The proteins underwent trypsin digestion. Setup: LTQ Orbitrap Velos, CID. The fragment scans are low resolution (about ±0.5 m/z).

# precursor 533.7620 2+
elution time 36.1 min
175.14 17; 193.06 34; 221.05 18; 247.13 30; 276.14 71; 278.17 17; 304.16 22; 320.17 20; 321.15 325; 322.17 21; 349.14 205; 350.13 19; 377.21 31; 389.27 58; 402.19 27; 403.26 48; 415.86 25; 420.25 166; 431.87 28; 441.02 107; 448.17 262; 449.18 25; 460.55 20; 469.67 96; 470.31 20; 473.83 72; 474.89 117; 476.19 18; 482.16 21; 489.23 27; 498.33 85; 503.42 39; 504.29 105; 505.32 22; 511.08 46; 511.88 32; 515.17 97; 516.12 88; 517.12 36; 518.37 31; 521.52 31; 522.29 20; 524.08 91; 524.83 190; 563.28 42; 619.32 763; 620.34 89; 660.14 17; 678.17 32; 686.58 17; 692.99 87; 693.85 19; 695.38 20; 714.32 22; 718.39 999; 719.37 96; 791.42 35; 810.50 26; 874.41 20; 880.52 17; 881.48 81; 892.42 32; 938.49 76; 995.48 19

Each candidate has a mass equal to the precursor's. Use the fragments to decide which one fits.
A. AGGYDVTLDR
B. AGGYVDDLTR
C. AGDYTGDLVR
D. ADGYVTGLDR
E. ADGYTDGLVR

Selected: B, AGGYVDDLTR. Totals of matched b and y ions: 13 for A, 18 for B, 7 for C, 9 for D and 7 for E.

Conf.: 99%
Peak identities:
y6+	718.39
y5+	619.32
a4+	321.15
b5+	448.17
b4+	349.14
parent-H2O++	524.83
a5+	420.25
y4+	504.29
y8++	469.67
y6+ 13C	719.37
y5+ 13C	620.34
y9++	498.33
y7+	881.48
y8+	938.49
y2+	276.14
y3+	389.27
b6+	563.28
b8+	791.42
b7+	678.17
b9+	892.42
b5+ 13C	449.18
y4+ 13C	505.32
b9-H2O+	874.41
b4+ 13C	350.13
y1+	175.14